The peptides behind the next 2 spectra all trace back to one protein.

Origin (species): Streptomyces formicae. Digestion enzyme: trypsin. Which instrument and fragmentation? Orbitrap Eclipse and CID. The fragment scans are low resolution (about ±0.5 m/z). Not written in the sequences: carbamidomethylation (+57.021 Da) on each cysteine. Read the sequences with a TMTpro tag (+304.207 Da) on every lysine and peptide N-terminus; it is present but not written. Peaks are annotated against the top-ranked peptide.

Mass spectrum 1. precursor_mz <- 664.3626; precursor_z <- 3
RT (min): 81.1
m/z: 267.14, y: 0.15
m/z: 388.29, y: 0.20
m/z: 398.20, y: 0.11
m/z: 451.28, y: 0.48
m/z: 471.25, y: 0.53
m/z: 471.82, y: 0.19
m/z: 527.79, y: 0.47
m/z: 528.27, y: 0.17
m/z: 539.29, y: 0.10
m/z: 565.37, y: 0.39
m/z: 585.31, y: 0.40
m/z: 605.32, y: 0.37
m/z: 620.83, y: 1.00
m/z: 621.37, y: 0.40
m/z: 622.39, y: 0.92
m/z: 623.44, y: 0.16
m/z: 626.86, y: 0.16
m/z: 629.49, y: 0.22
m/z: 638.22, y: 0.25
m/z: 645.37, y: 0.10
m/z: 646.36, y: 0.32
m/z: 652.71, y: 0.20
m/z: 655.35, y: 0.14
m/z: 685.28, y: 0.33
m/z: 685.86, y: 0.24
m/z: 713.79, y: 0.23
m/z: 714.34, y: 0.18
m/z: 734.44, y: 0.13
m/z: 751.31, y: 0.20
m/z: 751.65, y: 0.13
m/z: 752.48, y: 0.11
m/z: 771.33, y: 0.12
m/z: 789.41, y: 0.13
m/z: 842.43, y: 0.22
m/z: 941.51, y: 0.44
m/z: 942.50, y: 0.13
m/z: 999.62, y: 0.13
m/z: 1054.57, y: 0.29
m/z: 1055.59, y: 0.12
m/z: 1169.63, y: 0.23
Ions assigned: 451.28 (y1); 565.37 (y2); 622.39 (y3); 751.31 (y4); 842.43 (b4); 941.51 (b5); 471.25 (b5 2+); 1054.57 (b6); 527.79 (b6 2+); 1169.63 (b7); 585.31 (b7 2+); 620.83 (b8 2+); 685.28 (b9 2+); 713.79 (b10 2+); 771.33 (b11 2+); 605.32 (y3-NH3); 734.44 (y4-NH3); 623.44 (y3 isotope); 942.50 (b5 isotope); 1055.59 (b6 isotope)
Top candidate: SYTWVLDAEGNK - firm, 99%

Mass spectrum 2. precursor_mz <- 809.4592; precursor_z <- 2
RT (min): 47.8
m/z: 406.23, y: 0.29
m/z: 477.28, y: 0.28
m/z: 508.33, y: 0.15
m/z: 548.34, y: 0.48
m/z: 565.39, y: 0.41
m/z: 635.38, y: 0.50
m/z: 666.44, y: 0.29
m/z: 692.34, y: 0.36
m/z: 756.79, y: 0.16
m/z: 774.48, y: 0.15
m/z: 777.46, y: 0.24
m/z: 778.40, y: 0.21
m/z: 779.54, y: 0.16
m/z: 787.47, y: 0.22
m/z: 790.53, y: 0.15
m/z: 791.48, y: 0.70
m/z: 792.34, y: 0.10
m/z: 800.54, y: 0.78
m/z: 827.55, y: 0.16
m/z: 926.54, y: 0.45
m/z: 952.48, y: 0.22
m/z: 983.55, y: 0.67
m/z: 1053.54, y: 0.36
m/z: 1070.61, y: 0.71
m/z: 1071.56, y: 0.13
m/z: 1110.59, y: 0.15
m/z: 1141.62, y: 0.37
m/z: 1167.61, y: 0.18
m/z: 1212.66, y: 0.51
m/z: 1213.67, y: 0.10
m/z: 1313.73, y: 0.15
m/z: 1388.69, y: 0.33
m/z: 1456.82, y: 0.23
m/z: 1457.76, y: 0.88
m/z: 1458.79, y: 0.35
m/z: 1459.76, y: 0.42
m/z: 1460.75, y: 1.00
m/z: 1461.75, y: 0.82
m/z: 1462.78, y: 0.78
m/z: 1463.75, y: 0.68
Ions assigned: 508.33 (y2); 565.39 (y3); 666.44 (y4); 926.54 (y6); 983.55 (y7); 1070.61 (y8); 1141.62 (y9); 1212.66 (y10); 406.23 (b1); 477.28 (b2); 548.34 (b3); 635.38 (b4); 692.34 (b5); 952.48 (b7); 1053.54 (b8); 1110.59 (b9); 1167.61 (b10); 800.54 (precursor-H2O 2+); 1071.56 (y8 isotope); 1213.67 (y10 isotope)
Top candidate: TAASGPYTGGK - firm, 99%

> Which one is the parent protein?
Ferric nitrobindin-like protein (KY5_3785c, A0A291QBG2).

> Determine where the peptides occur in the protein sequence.
SYTWVLDAEGNK (56-67), TAASGPYTGGK (121-131).

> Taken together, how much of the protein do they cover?
23 out of 190 residues (12%).